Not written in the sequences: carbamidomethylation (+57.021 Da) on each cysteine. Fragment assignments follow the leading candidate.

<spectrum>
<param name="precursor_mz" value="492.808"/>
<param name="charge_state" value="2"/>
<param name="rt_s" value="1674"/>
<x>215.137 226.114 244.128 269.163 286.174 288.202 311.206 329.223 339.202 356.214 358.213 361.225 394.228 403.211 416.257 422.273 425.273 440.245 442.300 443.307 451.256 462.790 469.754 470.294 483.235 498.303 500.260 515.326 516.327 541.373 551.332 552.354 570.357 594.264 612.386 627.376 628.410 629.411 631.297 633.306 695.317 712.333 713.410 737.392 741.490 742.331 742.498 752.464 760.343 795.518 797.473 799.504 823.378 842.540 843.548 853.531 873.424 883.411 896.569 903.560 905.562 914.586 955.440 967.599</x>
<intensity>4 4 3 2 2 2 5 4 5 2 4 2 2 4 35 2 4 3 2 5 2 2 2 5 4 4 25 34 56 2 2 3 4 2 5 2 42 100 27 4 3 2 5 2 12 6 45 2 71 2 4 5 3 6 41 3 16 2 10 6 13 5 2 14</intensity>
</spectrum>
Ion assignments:
* 226.11 = b3-H2O
* 244.13 = b3
* 286.17 = internal ATL
* 288.20 = y2
* 339.20 = b4-H2O
* 416.26 = y4
* 442.30 = a5
* 470.29 = b5
* 498.30 = y5-NH3
* 515.33 = y5
* 628.41 = y6
* 741.49 = y7
* 842.54 = y8
Best candidate: AATLLVGAIR (99%)
PTMs: none
Theoretical neutral mass: 983.6128 Da
Bond coverage: 6 of 9
Protein: Pyruvate carboxylase (PDIGIT_LOCUS14674, A0A9W4UVI6)
Protein positions: 772-781
Order not shown by the fragments: G7-A8, I9-R10
Looks chimeric with: LLEMPPMR [z=2] - b3 356.21, y3 403.21, y4 500.26, y5 631.30, y6 760.34, y7 873.42

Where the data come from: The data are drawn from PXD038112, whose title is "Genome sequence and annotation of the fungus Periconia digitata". The sample material stems from Periconia digitata. Proteomic data were generated to support genome annotation of the fungus Periconia digitata, grown in several liquid media. Mycelium proteins were extracted sequentially with different buffers and analysed by LC-MS/MS. The proteins were cleaved with trypsin. Data were collected on timsTOF Pro.